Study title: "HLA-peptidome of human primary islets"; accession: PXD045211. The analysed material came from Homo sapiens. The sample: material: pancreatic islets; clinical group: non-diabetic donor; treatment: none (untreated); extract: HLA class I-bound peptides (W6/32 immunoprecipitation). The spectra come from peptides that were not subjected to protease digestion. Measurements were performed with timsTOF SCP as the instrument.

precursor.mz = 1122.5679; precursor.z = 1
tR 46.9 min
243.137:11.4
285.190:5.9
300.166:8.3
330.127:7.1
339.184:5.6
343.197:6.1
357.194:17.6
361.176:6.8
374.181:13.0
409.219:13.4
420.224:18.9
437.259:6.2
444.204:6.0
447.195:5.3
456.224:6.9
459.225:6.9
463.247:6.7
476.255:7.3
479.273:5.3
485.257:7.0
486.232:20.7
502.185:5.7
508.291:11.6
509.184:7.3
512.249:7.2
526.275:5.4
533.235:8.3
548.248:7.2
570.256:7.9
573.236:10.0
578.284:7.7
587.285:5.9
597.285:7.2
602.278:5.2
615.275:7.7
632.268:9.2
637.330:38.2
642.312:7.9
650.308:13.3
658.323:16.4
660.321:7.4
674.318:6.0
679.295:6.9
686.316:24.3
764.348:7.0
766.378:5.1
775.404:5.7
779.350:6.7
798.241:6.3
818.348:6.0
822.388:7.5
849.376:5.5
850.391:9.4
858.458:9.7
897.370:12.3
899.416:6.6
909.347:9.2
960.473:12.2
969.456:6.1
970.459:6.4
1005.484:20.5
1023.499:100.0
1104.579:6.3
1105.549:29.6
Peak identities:
- 437.259: y3 +YRV
- 508.291: y4 +A
- 637.330: y5 +E
- 766.378: y6 +E
- 357.194: b3 +GLW
- 486.232: b4 +E
- 615.275: b5 +E
- 686.316: b6 +A
- 849.376: b7 +Y
- 1005.484: b8 +R
- 587.285: a5
- 658.323: a6
- 1105.549: precursor-NH3
- 330.127: EEA internal
Sequence: GLWEEAYRV
How sure: almost certain, 99%
Runners-up: nothing close
Modifications: none | Chemical formula: C52H75N13O15 | Theoretical neutral mass: 1121.5506 Da | Explained intensity: 31% | Bonds covered: 6 of 8 | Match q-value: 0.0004 | Neutral mass: 1121.561 Da | Residues the ladder does not order: G1-W3